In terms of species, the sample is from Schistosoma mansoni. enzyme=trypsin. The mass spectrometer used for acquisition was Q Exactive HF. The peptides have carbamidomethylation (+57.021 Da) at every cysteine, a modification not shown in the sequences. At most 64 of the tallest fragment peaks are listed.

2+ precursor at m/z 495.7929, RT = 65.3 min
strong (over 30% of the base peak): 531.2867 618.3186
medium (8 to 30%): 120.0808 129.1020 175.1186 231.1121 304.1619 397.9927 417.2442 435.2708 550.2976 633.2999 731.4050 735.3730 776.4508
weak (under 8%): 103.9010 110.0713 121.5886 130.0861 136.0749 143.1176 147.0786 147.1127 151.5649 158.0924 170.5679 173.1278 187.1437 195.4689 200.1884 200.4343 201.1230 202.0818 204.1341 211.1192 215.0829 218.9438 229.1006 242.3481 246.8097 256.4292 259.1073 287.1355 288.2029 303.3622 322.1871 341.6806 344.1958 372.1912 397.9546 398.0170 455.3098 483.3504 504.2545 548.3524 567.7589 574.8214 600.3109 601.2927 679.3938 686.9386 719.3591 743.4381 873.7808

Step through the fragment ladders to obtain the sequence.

A precursor at m/z 495.7929 with charge 2+ means a neutral mass of 989.571 Da.

Reading the y ions from the C-terminus, with water plus a proton (19.018) as the start:
y1 175.1186: +156.1008 = R
y2 288.2029: +113.0843 = L/I
y3 435.2708: +147.0679 = F
y4 548.3524: +113.0816 = L/I
y5 679.3938: +131.0414 = M
y6 776.4508: +97.0570 = P
Interval from the last y ion to the full peptide (MH+): 214.13 = tentatively L/I + T, order unknown

These singly charged ions give only part of the sequence: [gap 214.13]PMLFLR. I and L are not distinguished.

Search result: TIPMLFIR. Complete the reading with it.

Gap 214.13 -> TI (214.132)
Total: 989.573 Da calculated, 989.571 Da from the precursor.

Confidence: 99%
Identified fragments:
120.0808 Imm-F
158.0924 y1-17
175.1186 y1
187.1437 a2
288.2029 y2
435.2708 y3
548.3524 y4
679.3938 y5
776.4508 y6
Likely interfering peptide: ARFEELNADLFR [z=3] - y2 322.1871, b4 504.2545, y4 550.2976, b5 633.2999, y6 735.3730